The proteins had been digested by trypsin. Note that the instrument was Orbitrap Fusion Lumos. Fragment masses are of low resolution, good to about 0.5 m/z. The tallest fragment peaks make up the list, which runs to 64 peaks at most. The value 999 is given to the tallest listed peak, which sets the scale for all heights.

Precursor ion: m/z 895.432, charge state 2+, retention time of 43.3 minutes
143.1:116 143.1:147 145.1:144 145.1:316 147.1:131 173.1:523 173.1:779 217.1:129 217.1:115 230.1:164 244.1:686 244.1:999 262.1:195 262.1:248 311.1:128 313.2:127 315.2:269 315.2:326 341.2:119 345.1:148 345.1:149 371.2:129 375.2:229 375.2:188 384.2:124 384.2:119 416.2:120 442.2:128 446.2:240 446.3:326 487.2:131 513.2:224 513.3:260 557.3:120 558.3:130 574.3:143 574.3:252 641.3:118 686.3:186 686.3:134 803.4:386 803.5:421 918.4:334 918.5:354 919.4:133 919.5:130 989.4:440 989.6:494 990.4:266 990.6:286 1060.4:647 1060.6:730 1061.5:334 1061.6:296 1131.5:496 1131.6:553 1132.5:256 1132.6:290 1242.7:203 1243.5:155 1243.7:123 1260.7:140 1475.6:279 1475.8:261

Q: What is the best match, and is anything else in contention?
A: TAAASEQAAADTQQALDK
Reliability: 99%

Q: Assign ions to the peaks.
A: 147.1 [y1] | 262.1 [y2] | 375.2 [y3] | 446.3 [y4] | 574.3 [y5] | 803.5 [y7] | 918.5 [y8] | 989.6 [y9] | 1060.6 [y10] | 1131.6 [y11] | 1475.6 [y14] | 173.1 [b2] | 244.1 [b3] | 315.2 [b4] | 1242.7 [y12-NH3] | 384.2 [b5-H2O] | 513.3 [b6-H2O] | 641.3 [b7-H2O] | 145.1 [a2] | 557.3 [y5-NH3 or y11-H2O²⁺] | 919.4 [y8 13C] | 990.4 [y9 13C] | 1061.5 [y10 13C] | 1132.5 [y11 13C] | 1243.5 [y12-NH3 13C]

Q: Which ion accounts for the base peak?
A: The annotation at m/z 244.1 is b3, which stands for the first 3 residues (TAA), charge 1+.

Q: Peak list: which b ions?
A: b2, b3 and b4.

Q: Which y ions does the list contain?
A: y1, y2, y3, y4, y5, y7, y8, y9, y10, y11 and y14.